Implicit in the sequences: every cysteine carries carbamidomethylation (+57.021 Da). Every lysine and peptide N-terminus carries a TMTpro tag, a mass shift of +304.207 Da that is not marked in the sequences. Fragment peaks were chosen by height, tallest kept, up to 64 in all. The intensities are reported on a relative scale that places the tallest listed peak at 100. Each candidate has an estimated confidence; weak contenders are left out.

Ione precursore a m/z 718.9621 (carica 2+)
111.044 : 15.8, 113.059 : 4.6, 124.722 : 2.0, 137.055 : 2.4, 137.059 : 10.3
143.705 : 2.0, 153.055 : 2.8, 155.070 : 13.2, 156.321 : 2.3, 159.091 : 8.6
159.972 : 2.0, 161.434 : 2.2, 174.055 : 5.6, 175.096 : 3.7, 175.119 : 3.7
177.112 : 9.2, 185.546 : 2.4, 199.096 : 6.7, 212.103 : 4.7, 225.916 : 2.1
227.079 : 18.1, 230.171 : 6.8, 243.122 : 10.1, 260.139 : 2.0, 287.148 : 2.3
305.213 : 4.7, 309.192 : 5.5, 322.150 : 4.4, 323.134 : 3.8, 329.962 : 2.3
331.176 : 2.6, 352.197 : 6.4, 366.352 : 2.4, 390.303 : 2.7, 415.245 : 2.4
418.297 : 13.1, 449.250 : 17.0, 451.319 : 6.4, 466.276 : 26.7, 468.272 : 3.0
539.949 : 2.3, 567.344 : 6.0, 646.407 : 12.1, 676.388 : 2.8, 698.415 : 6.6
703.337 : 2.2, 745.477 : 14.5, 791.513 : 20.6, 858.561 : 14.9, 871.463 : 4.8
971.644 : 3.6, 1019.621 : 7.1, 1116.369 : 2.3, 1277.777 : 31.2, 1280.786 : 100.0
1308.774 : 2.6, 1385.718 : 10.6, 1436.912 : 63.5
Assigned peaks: 175.119 = y1 +R, 466.276 = y4 +PPP, 791.513 = y7 +VLI, 1019.621 = y9 +LD, 418.297 = b1 +L, 646.407 = b3 +LD, 745.477 = b4 +V, 858.561 = b5 +L, 971.644 = b6 +I, 352.197 = y3-NH3, 449.250 = y4-NH3, 390.303 = a1, 1436.912 = parent, 305.213 = cleaved tag
Suggested sequence: LLDVLIPPPR
Match probability: 0.50
Alternative assignments: ILDVLIPPPR 0.50
Neutral mass: 1435.910 Da

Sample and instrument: Enzymatic digestion was performed using trypsin. For these measurements the instrument was Orbitrap Exploris 480. Fragments with a clear isotope pattern were recalculated as singly charged ions.